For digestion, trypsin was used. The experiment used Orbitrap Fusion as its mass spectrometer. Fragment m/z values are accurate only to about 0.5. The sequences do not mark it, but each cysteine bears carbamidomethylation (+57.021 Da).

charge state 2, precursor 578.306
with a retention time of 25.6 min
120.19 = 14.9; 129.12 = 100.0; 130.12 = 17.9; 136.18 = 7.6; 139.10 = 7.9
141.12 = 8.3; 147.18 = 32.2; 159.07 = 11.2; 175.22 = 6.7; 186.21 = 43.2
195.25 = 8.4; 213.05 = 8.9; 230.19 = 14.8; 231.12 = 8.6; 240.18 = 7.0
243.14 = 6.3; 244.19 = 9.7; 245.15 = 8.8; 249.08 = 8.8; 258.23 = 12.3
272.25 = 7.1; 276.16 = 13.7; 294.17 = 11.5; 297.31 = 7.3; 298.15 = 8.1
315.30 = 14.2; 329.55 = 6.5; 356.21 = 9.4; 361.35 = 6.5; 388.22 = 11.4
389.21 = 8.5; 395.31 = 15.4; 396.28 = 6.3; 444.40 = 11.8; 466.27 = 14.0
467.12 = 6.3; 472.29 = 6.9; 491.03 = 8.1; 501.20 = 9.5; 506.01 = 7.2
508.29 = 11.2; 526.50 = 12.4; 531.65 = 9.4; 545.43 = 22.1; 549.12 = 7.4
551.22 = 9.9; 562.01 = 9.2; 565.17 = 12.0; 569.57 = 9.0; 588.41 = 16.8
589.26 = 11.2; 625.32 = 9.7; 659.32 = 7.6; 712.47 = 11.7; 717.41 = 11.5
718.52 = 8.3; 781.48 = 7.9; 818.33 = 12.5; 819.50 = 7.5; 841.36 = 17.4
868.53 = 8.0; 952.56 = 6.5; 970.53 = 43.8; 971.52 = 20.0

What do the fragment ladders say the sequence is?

The precursor at m/z 578.306 with charge 2+ has a neutral mass of 1154.597 Da.

Series: y; read from: C-terminus; start: water plus a proton (19.018):
y1 147.18: +128.16 = K/Q
y2 294.17: +146.99 = F
y3 395.31: +101.14 = T
y4 466.27: +70.96 = A
y5 565.17: +98.90 = V
y6 712.47: +147.30 = F
y7 841.36: +128.89 = E
y8 970.53: +129.17 = E
The whole peptide (MH+) lies 185.07 above the last y ion, matching maybe A + N, or G + K/Q; order not shown

b ions read from the N-terminal end; the starting point is a proton (1.007):
b2 186.21: +185.20 = maybe A + N, or G + K/Q; order not shown
b3 315.30: +129.09 = E
b4 444.40: +129.10 = E

Partial sequence: <gap 185.20>EEFVATF(K/Q).

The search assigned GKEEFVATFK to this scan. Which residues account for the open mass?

GK accounts for the 185.20 gap (calc. 185.116).
The peptide's calculated mass is 1154.597 Da.

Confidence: confident, 99%
Peak identities: 120.19 -> Imm-F, 129.12 -> y1-H2O, 147.18 -> y1, 186.21 -> b2, 276.16 -> y2-H2O, 294.17 -> y2, 297.31 -> b3-H2O, 298.15 -> b3-NH3, 315.30 -> b3, 395.31 -> y3, 444.40 -> b4, 466.27 -> y4, 565.17 -> y5, 569.57 -> prec-H2O^2+, 712.47 -> y6, 841.36 -> y7, 952.56 -> y8-H2O, 970.53 -> y8, 971.52 -> y8 13C